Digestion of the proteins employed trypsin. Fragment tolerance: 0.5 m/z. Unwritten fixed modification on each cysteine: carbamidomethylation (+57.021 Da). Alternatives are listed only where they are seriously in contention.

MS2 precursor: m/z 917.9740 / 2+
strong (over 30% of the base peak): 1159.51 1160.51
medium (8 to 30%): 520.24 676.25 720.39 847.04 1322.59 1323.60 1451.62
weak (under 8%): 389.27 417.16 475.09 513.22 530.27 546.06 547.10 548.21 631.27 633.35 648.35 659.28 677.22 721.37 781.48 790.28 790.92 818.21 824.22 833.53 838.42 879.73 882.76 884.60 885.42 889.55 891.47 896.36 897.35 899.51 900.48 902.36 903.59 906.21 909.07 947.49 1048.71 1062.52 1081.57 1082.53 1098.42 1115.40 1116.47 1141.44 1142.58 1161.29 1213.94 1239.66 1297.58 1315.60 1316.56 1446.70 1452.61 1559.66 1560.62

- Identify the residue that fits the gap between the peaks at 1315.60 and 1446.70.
  A residue mass of 131.04, that of methionine (M), matches the observed gap of 131.10.

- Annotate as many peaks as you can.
  y3 389.27, y4 520.24, y5 633.35, y6 720.39, y7 833.53, y8 947.49, y9 1062.52, y10 1159.51, y11 1322.59, y12 1451.62, y14^2 847.04, b5 513.22, b6 676.25, b10 1115.40, b12 1315.60, b13 1446.70, b14 1559.66, y10-NH3 1142.58, b6-NH3 659.28, b10-NH3 1098.42, b12-H2O 1297.58, a6 648.35, precursor-H2O^2 909.07, b6 isotope 677.22, y6 isotope 721.37, b10 isotope 1116.47, y10 isotope 1160.51, b12 isotope 1316.56, y11 isotope 1323.60, y12 isotope 1452.61, b14 isotope 1560.62

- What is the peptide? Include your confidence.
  {"AALQEYPDNLSLMLTR": "99%"}

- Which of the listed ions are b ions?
  b5, b6, b10, b12, b13 and b14.

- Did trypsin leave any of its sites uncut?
  No missed sites.